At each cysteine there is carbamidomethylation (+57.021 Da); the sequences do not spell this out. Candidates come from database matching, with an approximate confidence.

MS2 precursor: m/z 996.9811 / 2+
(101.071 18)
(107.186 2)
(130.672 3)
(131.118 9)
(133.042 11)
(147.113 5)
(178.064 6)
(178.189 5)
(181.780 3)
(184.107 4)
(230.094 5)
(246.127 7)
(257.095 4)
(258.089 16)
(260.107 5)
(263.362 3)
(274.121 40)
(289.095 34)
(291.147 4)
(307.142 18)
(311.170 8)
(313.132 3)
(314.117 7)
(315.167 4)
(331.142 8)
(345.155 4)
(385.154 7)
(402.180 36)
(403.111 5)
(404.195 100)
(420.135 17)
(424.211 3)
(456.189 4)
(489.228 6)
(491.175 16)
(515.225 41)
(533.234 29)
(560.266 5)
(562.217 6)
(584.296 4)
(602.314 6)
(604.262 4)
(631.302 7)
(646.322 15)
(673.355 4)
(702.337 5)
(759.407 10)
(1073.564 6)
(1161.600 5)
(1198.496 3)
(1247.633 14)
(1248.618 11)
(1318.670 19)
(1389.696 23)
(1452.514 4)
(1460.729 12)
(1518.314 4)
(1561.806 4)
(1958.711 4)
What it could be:
- ICQMAAASSSNLLIEPCK: 99%
PTMs: only the fixed ones
Theoretical neutral mass: 1991.9479 Da
Precursor mass error: -0.1 ppm
Matched intensity: 77%
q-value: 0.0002
Measured neutral mass: 1991.948 Da
Order not fixed by the main ion series: I1-C2, M4-A5, S10-L12
Fragment assignments:
101.07  immonium Q
133.04  immonium C(cam)
147.11  y1
230.09  PC-CO internal
246.13  a2
258.09  PC internal
260.11  QM internal
274.12  b2
289.10  CQ internal
307.14  y2
315.17  SNL internal
331.14  QMA internal
385.15  b3-NH3
402.18  b3
404.20  y3
420.14  CQM internal
491.18  CQMA internal
515.23  y4-H2O
533.23  y4
604.26  b5
646.32  y5
759.41  y6
1073.56  y9
1247.63  y11
1318.67  y12
1389.70  y13
1460.73  b14

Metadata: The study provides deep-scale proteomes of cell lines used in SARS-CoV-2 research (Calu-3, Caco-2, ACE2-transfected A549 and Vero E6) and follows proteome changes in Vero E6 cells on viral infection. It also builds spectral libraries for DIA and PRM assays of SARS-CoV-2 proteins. The protein sample was treated with trypsin for digestion. The instrument was Orbitrap Fusion Lumos.